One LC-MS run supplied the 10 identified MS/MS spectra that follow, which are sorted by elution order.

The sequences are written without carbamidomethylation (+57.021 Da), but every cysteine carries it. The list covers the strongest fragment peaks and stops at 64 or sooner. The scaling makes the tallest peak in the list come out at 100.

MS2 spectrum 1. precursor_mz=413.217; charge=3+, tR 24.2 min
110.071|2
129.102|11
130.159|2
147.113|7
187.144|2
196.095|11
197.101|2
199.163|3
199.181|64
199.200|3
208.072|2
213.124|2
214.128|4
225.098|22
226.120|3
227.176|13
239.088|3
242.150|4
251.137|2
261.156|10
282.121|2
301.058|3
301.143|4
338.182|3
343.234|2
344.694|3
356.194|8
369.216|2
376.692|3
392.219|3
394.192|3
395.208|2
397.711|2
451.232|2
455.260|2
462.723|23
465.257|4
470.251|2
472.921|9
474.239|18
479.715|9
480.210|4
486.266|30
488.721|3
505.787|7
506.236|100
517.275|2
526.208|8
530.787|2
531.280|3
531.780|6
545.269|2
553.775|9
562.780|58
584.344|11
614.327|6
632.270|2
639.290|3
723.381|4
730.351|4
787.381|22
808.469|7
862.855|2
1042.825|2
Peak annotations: [(147.113, "y1"), (261.156, "y2"), (486.266, "y4"), (730.351, "y6"), (787.381, "y7"), (394.192, "y7^2"), (462.723, "y8^2"), (506.236, "y9^2"), (562.780, "y10^2"), (227.176, "b2"), (376.692, "b7^2"), (129.102, "y1-18"), (723.381, "y7-64"), (474.239, "y9-64^2"), (553.775, "y10-18^2"), (199.181, "a2"), (197.101, "int(SH-28)"), (225.098, "int(SH)"), (226.120, "int(PQ)"), (282.121, "int(SHG)"), (338.182, "int(ISH)"), (110.071, "imm. H")]
Leading candidate: LISHGPM[Oxidation]PQNK
Match confidence: 0.99
Calculated monoisotopic mass: 1236.6285 Da
Explained intensity: 72%
Source protein: Ameloblastin (AMBN, Q9NP70)

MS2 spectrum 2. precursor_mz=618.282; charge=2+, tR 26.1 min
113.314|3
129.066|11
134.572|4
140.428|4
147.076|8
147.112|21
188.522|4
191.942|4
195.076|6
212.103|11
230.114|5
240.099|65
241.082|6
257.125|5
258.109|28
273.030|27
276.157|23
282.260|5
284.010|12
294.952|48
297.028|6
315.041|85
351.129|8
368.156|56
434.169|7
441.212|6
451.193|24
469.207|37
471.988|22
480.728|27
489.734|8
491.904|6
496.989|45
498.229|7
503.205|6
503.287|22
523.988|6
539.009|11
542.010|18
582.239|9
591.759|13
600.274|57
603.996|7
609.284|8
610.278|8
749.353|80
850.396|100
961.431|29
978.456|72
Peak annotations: [(147.112, "y1"), (276.157, "y2"), (503.287, "y4"), (749.353, "y6"), (850.396, "y7"), (978.456, "y8"), (489.734, "y8^2"), (258.109, "b2"), (961.431, "y8-17"), (480.728, "y8-18^2"), (240.099, "b2-18"), (241.082, "b2-17"), (368.156, "b3-18"), (469.207, "b4-18"), (230.114, "a2"), (609.284, "precursor-18^2"), (257.125, "int(QQ)")]
Leading candidate: EQQTMDNLEK
Match confidence: 0.99
Calculated monoisotopic mass: 1234.5500 Da
Explained intensity: 54%
Source protein: Tripartite motif-containing protein 55 (TRIM55, Q9BYV6)

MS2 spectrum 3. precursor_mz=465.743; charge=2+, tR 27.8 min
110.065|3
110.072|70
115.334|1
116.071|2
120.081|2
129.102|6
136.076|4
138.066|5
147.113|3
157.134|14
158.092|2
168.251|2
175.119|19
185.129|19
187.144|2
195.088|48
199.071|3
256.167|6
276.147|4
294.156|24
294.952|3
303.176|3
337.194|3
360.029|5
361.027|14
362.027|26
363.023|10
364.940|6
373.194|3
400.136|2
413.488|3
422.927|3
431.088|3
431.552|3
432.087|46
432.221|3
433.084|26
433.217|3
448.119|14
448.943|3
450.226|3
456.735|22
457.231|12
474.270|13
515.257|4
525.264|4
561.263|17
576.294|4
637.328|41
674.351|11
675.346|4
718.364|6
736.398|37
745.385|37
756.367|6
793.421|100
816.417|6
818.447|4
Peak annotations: [(175.119, "y1"), (474.270, "y4"), (637.328, "y5"), (736.398, "y6"), (793.421, "y7"), (195.088, "b2"), (294.156, "b3"), (756.367, "b7"), (158.092, "y1-17"), (276.147, "b3-18"), (456.735, "precursor-18^2"), (457.231, "precursor-17^2"), (110.072, "imm. H"), (136.076, "imm. Y")]
Leading candidate: HGVYGLQ[Deamidated]R
Match confidence: 0.99
Calculated monoisotopic mass: 929.4719 Da
Explained intensity: 53%

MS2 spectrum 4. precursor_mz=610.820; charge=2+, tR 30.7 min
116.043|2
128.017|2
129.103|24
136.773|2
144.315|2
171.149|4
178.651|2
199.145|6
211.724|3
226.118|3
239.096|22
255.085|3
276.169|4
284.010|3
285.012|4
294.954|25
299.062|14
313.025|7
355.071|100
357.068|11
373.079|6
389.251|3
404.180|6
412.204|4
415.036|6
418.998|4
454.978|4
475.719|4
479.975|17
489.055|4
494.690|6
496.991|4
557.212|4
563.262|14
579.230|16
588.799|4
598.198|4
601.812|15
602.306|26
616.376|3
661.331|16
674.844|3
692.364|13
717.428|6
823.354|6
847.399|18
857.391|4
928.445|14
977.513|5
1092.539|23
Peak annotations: [(276.169, "y2"), (389.251, "y3"), (616.376, "y5"), (717.428, "y6"), (977.513, "y8"), (1092.539, "y9"), (226.118, "b2-18"), (928.445, "b8-17"), (601.812, "precursor-18^2"), (602.306, "precursor-17^2")]
Leading candidate: KN[Deamidated]EMTQVITR
Match confidence: 0.99
Calculated monoisotopic mass: 1219.6231 Da
Explained intensity: 20%
Source protein: Tripartite motif-containing protein 55 (TRIM55, Q9BYV6)

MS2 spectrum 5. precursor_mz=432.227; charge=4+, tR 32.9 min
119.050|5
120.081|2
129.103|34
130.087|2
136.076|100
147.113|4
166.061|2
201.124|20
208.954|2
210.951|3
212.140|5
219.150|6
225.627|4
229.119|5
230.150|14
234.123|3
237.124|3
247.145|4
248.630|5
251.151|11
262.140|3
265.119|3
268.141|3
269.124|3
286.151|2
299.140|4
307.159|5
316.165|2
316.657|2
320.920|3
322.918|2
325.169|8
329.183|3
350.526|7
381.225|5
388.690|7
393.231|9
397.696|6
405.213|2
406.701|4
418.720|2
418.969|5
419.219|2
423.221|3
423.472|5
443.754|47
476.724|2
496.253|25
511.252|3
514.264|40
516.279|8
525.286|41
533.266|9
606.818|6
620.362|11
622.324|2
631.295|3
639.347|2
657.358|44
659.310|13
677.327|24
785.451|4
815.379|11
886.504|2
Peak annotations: [(147.113, "y1"), (262.140, "y2"), (657.358, "y6"), (329.183, "y6^2"), (785.451, "y7"), (393.231, "y7^2"), (886.504, "y8"), (443.754, "y8^2"), (525.286, "y9^2"), (350.526, "y9^3"), (606.818, "y10^2"), (286.151, "b2"), (514.264, "b4"), (677.327, "b5"), (129.103, "y1-18"), (130.087, "y1-17"), (639.347, "y6-18"), (516.279, "y9-18^2"), (268.141, "b2-18"), (269.124, "b2-17"), (381.225, "b3-18"), (496.253, "b4-18"), (248.630, "b4-18^2"), (659.310, "b5-18"), (201.124, "int(LD-28)"), (212.140, "int(TK-18)"), (229.119, "int(LD)"), (230.150, "int(TK)"), (237.124, "int(YT-28)"), (265.119, "int(YT)"), (511.252, "int(PQGLD)"), (136.076, "imm. Y")]
Leading candidate: ERLDYYTKPQGLDK
Match confidence: 0.99
Calculated monoisotopic mass: 1724.8733 Da
Explained intensity: 78%
Source protein: Ankyrin repeat and MYND domain-containing protein 2 (ANKMY2, Q8IV38)

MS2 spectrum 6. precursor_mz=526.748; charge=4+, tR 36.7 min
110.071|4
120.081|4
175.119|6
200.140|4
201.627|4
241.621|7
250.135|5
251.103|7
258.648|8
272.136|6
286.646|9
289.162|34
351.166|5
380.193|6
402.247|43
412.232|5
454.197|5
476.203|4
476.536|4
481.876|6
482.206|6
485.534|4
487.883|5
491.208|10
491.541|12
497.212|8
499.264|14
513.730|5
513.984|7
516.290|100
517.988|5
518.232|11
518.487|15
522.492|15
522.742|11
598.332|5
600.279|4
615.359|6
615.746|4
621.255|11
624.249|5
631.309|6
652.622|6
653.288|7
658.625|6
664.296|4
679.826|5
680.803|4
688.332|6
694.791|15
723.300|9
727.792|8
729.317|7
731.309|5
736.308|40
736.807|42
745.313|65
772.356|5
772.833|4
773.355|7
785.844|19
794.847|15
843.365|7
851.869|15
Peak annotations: [(175.119, "y1"), (289.162, "y2"), (402.247, "y3"), (201.627, "y3^2"), (516.290, "y4"), (258.648, "y4^2"), (615.359, "y5"), (631.309, "y10^2"), (688.332, "y11^2"), (664.296, "y16^3"), (380.193, "b3"), (600.279, "b5"), (729.317, "b6"), (843.365, "b7"), (621.255, "b10^2"), (694.791, "b11^2"), (745.313, "b12^2"), (497.212, "b12^3"), (794.847, "b13^2"), (851.869, "b14^2"), (272.136, "y2-17"), (499.264, "y4-17"), (250.135, "y4-17^2"), (598.332, "y5-17"), (736.308, "b12-18^2"), (736.807, "b12-17^2"), (785.844, "b13-18^2"), (522.492, "precursor-17^4"), (110.071, "imm. H"), (120.081, "imm. F"), (522.742, "precursor-17^4 M+1")]
Leading candidate: IEHGYENM[Oxidation]NHFTVNLNR
Match confidence: 0.99
Calculated monoisotopic mass: 2102.9592 Da
Explained intensity: 72%
Source protein: Tripartite motif-containing protein 55 (TRIM55, Q9BYV6)

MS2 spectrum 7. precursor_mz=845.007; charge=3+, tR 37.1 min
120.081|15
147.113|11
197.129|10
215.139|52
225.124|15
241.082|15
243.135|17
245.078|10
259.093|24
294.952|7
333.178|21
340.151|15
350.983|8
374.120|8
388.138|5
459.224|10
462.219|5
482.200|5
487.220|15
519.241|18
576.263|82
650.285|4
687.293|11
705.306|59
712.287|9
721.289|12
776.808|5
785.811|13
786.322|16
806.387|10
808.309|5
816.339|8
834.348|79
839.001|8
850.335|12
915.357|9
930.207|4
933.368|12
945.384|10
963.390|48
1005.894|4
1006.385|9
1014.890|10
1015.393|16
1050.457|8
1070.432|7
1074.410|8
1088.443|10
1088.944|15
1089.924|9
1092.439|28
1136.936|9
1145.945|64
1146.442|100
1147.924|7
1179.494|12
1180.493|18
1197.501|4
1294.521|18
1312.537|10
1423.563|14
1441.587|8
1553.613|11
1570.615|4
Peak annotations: [(147.113, "y1"), (333.178, "y3"), (462.219, "y4"), (519.241, "y5"), (576.263, "y6"), (705.306, "y7"), (834.348, "y8"), (963.390, "y9"), (482.200, "y9^2"), (1092.439, "y10"), (933.368, "y16^2"), (1014.890, "y17^2"), (1145.945, "y19^2"), (243.135, "b2"), (1197.501, "b9"), (1312.537, "b10"), (1441.587, "b11"), (721.289, "b11^2"), (1570.615, "b12"), (785.811, "b12^2"), (850.335, "b13^2"), (687.293, "y7-18"), (816.339, "y8-18"), (945.384, "y9-18"), (1074.410, "y10-18"), (1005.894, "y17-18^2"), (1006.385, "y17-17^2"), (1136.936, "y19-18^2"), (225.124, "b2-18"), (340.151, "b3-18"), (487.220, "b4-18"), (650.285, "b5-18"), (806.387, "b6-18"), (1050.457, "b8-18"), (1179.494, "b9-18"), (1180.493, "b9-17"), (1294.521, "b10-18"), (1423.563, "b11-18"), (712.287, "b11-18^2"), (1553.613, "b12-17"), (776.808, "b12-18^2"), (215.139, "a2"), (839.001, "precursor-18^3"), (241.082, "int(EE-18)"), (245.078, "int(ED)"), (259.093, "int(EE)"), (374.120, "int(EDE)"), (388.138, "int(EEE)"), (120.081, "imm. F"), (1015.393, "y17^2 M+1"), (1146.442, "y19^2 M+1")]
Leading candidate: EIDFYREDEDEEEEEGGEGEK
Match confidence: 0.99
Calculated monoisotopic mass: 2531.9936 Da
Explained intensity: 89%
Source protein: Tripartite motif-containing protein 55 (TRIM55, Q9BYV6)

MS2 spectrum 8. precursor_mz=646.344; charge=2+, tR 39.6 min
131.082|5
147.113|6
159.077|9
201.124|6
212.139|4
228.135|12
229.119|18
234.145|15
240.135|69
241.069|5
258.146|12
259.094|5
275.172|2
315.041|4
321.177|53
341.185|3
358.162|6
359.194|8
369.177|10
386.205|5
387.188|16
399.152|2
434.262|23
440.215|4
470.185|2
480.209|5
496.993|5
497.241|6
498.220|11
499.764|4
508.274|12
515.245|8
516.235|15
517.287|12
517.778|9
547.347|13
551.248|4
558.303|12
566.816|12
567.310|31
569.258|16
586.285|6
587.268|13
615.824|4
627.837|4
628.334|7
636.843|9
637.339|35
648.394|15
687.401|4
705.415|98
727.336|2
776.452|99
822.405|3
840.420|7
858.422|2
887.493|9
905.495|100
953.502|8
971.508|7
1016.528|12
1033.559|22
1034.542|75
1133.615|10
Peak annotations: [(147.113, "y1"), (234.145, "y2"), (321.177, "y3"), (434.262, "y4"), (547.347, "y5"), (648.394, "y6"), (705.415, "y7"), (776.452, "y8"), (905.495, "y9"), (1034.542, "y10"), (517.778, "y10^2"), (1133.615, "y11"), (567.310, "y11^2"), (159.077, "b2"), (258.146, "b3"), (387.188, "b4"), (516.235, "b5"), (587.268, "b6"), (858.422, "b9"), (971.508, "b10"), (687.401, "y7-18"), (887.493, "y9-18"), (1016.528, "y10-18"), (558.303, "y11-18^2"), (240.135, "b3-18"), (369.177, "b4-18"), (498.220, "b5-18"), (569.258, "b6-18"), (953.502, "b10-18"), (131.082, "a2"), (359.194, "a4"), (637.339, "precursor-18^2"), (201.124, "int(TV)"), (229.119, "int(VQ[Deamidated])"), (259.094, "int(Q[Deamidated]E)"), (358.162, "int(VQ[Deamidated]E)")]
Leading candidate: GTVQ[Deamidated]EAGTLLSSK
Match confidence: 0.99
Calculated monoisotopic mass: 1290.6667 Da
Explained intensity: 83%
Source protein: Ankyrin repeat and MYND domain-containing protein 2 (ANKMY2, Q8IV38)

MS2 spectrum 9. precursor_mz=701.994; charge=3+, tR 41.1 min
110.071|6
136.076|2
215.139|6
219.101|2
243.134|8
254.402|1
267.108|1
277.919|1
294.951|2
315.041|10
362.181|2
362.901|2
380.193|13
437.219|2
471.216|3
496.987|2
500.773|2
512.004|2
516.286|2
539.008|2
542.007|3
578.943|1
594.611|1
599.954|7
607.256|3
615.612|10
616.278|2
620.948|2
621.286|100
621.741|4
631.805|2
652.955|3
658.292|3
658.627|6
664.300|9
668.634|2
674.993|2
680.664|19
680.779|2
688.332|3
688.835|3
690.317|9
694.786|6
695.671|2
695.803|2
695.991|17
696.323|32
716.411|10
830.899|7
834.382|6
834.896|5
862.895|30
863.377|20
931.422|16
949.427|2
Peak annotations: [(516.286, "y4"), (716.411, "y6"), (500.773, "y8^2"), (688.332, "y11^2"), (834.382, "y13^2"), (862.895, "y14^2"), (931.422, "y15^2"), (621.286, "y15^3"), (664.300, "y16^3"), (243.134, "b2"), (380.193, "b3"), (437.219, "b4"), (694.786, "b11^2"), (830.899, "y14-64^2"), (362.181, "b3-18"), (215.139, "a2"), (680.664, "precursor-64^3"), (695.991, "precursor-18^3"), (696.323, "precursor-17^3"), (110.071, "imm. H"), (136.076, "imm. Y"), (688.835, "y11^2 M+1")]
Leading candidate: IEHGYENM[Oxidation]NHFTVNLNR
Match confidence: 0.90
Calculated monoisotopic mass: 2102.9592 Da
Explained intensity: 71%
Source protein: Tripartite motif-containing protein 55 (TRIM55, Q9BYV6)

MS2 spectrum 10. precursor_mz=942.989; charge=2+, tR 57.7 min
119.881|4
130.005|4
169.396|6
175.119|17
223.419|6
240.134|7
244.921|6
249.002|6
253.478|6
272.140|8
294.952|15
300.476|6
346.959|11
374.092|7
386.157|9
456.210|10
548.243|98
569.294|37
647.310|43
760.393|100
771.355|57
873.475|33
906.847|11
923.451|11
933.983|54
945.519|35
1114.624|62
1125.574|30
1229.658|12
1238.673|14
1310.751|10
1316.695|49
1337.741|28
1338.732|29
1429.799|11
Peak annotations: [(175.119, "y1"), (548.243, "y5"), (647.310, "y6"), (760.393, "y7"), (873.475, "y8"), (1114.624, "y11"), (1229.658, "y12"), (1316.695, "y13"), (240.134, "b2"), (456.210, "b4"), (569.294, "b5"), (771.355, "b7"), (1125.574, "b11"), (1238.673, "b12"), (1337.741, "b13"), (272.140, "y2-18"), (923.451, "b9-18"), (933.983, "precursor-18^2")]
Leading candidate: [Gln->pyro-Glu]-QKSELSDGIAILVGSNDR
Match confidence: 0.99
Calculated monoisotopic mass: 1883.9589 Da
Explained intensity: 79%
Source protein: Tripartite motif-containing protein 55 (TRIM55, Q9BYV6)

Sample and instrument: Biological source: Homo sapiens. Digestion of the proteins employed trypsin. Fragmentation: HCD.